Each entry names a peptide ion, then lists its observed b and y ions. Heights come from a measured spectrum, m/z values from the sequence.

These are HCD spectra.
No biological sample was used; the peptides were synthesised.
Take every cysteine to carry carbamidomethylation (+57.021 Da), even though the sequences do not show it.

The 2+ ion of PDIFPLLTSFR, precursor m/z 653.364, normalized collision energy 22
175.119 12 y1
213.087 267 b2
326.171 428 b3
409.219 32 y3
417.248 36 y7++
473.239 516 b4
490.782 46 y8++
510.267 75 y4
547.324 23 y9++
570.292 17 b5
623.351 44 y5
683.376 29 b6
736.435 41 y6
796.460 52 b7
833.488 999 y7
897.508 25 b8
980.556 308 y8
1093.641 110 y9
1208.667 41 y10

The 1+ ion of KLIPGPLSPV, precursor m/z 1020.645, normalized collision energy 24
452.323 17 b4
509.345 31 b5
512.308 12 y5
666.382 999 y7
719.481 75 b7
779.466 85 y8
806.513 285 b8
892.550 25 y9

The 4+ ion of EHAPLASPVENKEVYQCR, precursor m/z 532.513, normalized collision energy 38
175.119 641 y1
267.109 724 b2
335.150 262 y2
338.146 999 b3
463.208 320 y3
548.283 393 b5
613.285 165 y9++
619.320 411 b6
626.271 915 y4
706.352 158 b7
711.346 433 y11++
725.340 690 y5
854.383 809 y6
982.477 147 y7
1096.520 185 y8
1225.563 189 y9

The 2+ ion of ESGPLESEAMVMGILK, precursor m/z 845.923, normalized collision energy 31
147.113 92 y1
217.082 24 b2
260.197 185 y2
274.103 21 b3
371.156 6 b4
373.281 30 y3
430.302 223 y4
484.240 106 b5
561.343 263 y5
613.283 71 b6
660.411 158 y6
709.375 292 y13++
737.886 117 y14++
781.402 8 y15++
791.452 194 y7
829.357 11 b8
862.489 352 y8
900.395 20 b9
991.531 265 y9
1031.435 24 b10
1078.563 999 y10
1130.503 22 b11
1207.606 552 y11
1318.565 9 b13
1320.690 108 y12
1417.743 42 y13
1474.764 27 y14

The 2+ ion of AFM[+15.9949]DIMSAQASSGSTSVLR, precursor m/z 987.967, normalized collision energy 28
175.119 157 y1
219.113 148 b2
288.203 232 y2
366.148 45 b3
387.271 46 y3
474.303 160 y4
481.175 312 b4
575.351 52 y5
594.259 290 b5
662.383 57 y6
719.405 286 y7
725.300 256 b6
806.437 387 y8
812.332 150 b7
878.914 104 y17++
883.369 150 b8
893.469 949 y9
964.506 943 y10
1011.427 144 b9
1082.464 143 b10
1092.564 870 y11
1163.601 512 y12
1250.634 999 y13
1381.674 522 y14

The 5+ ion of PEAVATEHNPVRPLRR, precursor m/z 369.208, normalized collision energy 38
175.119 879 y1
227.103 862 b2
271.182 58 y4++
298.140 999 b3
298.531 55 y7+++
382.232 142 y9+++
397.208 198 b4
398.767 35 y6++
447.293 348 y7++
458.929 28 y11+++
468.245 38 b5
504.315 225 y8++
541.357 107 y4
572.844 155 y9++
637.365 40 y10++

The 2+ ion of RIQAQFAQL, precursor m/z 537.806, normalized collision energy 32
132.102 116 y1
235.148 24 b4++
260.160 129 y2
270.192 26 b2
299.177 186 b5++
331.198 23 y3
372.711 146 b6++
398.251 149 b3
408.230 36 b7++
469.288 141 b4
472.259 4 b8++
478.266 7 y4
597.347 999 b5
744.415 778 b6
815.452 722 b7
943.511 214 b8

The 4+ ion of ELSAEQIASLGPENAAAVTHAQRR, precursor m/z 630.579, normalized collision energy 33
175.119 41 y1
243.134 48 b2
330.166 11 b3
337.193 18 y9+++
384.715 7 y6++
401.203 22 b4
434.249 9 y7++
459.279 5 y3
469.768 33 y8++
474.252 173 y13+++
493.259 75 y14+++
505.286 95 y9++
530.246 37 b5
530.953 14 y15+++
540.805 56 y10++
597.826 177 y11++
621.338 9 y18+++
658.304 124 b6
662.347 101 y12++
667.375 15 y5
710.874 599 y13++
739.385 999 y14++
771.388 53 b7
782.400 13 b23+++
795.927 162 y15++
797.423 20 y23+++
839.443 358 y16++
842.425 13 b8
874.961 220 y17++
929.457 28 b9
931.503 41 y18++